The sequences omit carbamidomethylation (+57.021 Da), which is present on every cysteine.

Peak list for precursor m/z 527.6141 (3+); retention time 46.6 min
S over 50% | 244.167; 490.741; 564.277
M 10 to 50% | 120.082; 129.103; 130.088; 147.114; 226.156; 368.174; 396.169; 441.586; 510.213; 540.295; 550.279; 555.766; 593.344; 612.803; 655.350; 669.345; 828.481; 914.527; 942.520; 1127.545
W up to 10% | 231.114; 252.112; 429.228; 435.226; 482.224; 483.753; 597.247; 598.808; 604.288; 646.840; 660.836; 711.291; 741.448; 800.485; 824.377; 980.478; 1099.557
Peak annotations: y1 +K at 147.114 | y2 +P at 244.167 | y10 2+ at 593.344 | y11 3+ +H at 441.586 | b3 +[Gln->pyro-Glu]-QFH at 396.169 | b4 +N at 510.213 | b5 +S at 597.247 | b6 +N at 711.291 | b7 +I at 824.377 | b8 +R at 980.478 | b8 2+ at 490.741 | b9 +F at 1127.545 | b9 2+ at 564.277 | b10 2+ +P at 612.803 | b11 2+ +L at 669.345 | y1-H2O at 129.103 | y1-NH3 at 130.088 | y2-H2O at 226.156 | b8-NH3 2+ at 482.224 | b9-NH3 2+ at 555.766 | b10-NH3 2+ at 604.288 | b11-NH3 2+ at 660.836 | a2 at 231.114 | a3 at 368.174 | a9 at 1099.557 | int. HN at 252.112 | imm. F at 120.082
Interpretation: [Gln->pyro-Glu]-QFHNSNIRFPLPK
Confidence: 99%
Modified residues: cyclisation to pyroglutamate on the N-terminus; Formula: C74H109N21O18; Theoretical neutral mass: 1579.8259 Da; Cleavages seen: 11 of 12; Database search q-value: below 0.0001; Protein match: 60S ribosomal protein L18a (LOC113498267, A0A7E5W0B5); Position in protein: 144-156; Species: Trichoplusia ni; Stretches of unproven order: Q1-F2

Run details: Sample: Trichoplusia ni. Conditions of this sample: strain: High Five cells; material: purified recombinant human UBR4/KCMF1/CALM1 complex with copurified insect proteins; extract: HisTrap affinity and size-exclusion purification. Digested with trypsin. Acquisition details: instrument Orbitrap Exploris 480, fragmentation HCD.